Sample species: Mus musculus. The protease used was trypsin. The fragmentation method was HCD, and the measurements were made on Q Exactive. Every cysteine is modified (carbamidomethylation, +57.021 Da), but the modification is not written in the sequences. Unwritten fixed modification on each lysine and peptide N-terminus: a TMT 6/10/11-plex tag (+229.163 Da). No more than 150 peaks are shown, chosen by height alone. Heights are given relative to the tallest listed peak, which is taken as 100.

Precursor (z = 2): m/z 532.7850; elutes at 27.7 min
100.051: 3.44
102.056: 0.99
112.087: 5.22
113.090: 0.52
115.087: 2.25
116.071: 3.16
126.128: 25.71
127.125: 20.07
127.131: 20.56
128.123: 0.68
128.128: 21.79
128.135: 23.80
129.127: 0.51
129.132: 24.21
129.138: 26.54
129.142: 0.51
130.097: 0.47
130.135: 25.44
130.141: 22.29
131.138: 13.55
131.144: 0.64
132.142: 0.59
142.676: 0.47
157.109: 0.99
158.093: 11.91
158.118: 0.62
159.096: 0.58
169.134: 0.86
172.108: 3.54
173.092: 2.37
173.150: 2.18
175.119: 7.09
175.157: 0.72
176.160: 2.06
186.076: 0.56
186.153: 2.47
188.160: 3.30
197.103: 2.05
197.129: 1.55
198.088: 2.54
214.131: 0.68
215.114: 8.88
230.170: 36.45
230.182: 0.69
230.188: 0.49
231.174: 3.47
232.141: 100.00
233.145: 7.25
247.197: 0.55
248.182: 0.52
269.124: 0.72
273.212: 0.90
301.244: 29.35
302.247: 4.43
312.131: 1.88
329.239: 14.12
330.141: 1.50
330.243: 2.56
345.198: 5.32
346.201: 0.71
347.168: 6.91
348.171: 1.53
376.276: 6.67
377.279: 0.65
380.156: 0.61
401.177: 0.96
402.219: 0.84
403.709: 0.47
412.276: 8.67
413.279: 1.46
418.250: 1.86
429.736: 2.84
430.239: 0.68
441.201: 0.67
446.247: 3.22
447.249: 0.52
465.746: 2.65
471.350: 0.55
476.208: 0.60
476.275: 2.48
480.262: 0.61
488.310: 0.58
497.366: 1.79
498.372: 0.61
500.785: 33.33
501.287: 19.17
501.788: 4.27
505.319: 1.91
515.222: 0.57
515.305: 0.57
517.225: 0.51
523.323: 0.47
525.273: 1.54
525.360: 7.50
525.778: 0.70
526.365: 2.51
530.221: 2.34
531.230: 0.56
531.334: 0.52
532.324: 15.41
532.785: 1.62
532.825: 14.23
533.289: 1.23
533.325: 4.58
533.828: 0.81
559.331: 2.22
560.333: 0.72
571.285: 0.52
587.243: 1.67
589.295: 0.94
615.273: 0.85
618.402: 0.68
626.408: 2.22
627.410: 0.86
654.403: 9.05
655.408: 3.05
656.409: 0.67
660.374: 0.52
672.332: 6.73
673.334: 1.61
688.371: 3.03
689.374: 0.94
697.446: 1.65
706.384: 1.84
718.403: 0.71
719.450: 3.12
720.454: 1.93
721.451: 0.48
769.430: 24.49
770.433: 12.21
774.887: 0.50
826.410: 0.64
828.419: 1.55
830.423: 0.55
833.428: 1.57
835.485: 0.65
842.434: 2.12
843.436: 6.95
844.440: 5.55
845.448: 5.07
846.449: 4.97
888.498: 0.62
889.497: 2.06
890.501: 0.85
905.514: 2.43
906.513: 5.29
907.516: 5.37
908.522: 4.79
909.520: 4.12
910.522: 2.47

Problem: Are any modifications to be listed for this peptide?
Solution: Yes; oxidation on M2.

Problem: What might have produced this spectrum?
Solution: VM(ox)LEDGR
Confidence: 99%

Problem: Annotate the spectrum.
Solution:
102.06 → imm E
112.09 → imm R-NH3
113.09 → imm R-NH3 13C
126.13 → tag reporter
127.13 → tag reporter
127.13 → tag reporter
128.12 → tag reporter
128.13 → tag reporter
128.14 → tag reporter
129.13 → tag reporter
129.13 → tag reporter
129.14 → tag reporter
129.14 → tag reporter
130.14 → tag reporter
130.14 → tag reporter
131.14 → tag reporter
131.14 → tag reporter
132.14 → tag reporter 13C
157.11 → y(1)-H2O
158.09 → y(1)-NH3
159.10 → y(1)-NH3 13C
175.12 → y(1)
214.13 → y(2)-H2O
215.11 → y(2)-NH3
230.17 → tag ion
231.17 → tag ion 13C
232.14 → y(2)
233.15 → y(2) 13C
301.24 → a(1)
302.25 → a(1) 13C
329.24 → b(1)
330.14 → y(3)-NH3
330.24 → b(1) 13C
347.17 → y(3)
348.17 → y(3) 13C
412.28 → b(2)-CH4SO
413.28 → b(2)-CH4SO 13C
476.21 → y(4)
476.28 → b(2)
500.79 → parent-CH4SO++
501.29 → parent-CH4SO++ 13C
501.79 → parent-CH4SO++ 13C2
525.36 → b(3)-CH4SO
526.37 → b(3)-CH4SO 13C
532.79 → parent++
533.29 → parent++ 13C
571.29 → y(5)-H2O
589.30 → y(5)
654.40 → b(4)-CH4SO
655.41 → b(4)-CH4SO 13C
656.41 → b(4)-CH4SO 13C2
672.33 → y(6)-CH4SO
673.33 → y(6)-CH4SO 13C
718.40 → b(4)
769.43 → b(5)-CH4SO
770.43 → b(5)-CH4SO 13C
833.43 → b(5)

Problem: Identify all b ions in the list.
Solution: b1, b2, b4 and b5.

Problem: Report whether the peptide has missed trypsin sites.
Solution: None.

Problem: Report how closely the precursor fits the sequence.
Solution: The error is +1.8 ppm relative to the theoretical m/z of 532.7840.

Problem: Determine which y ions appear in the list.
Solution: y1, y2, y3, y4 and y5.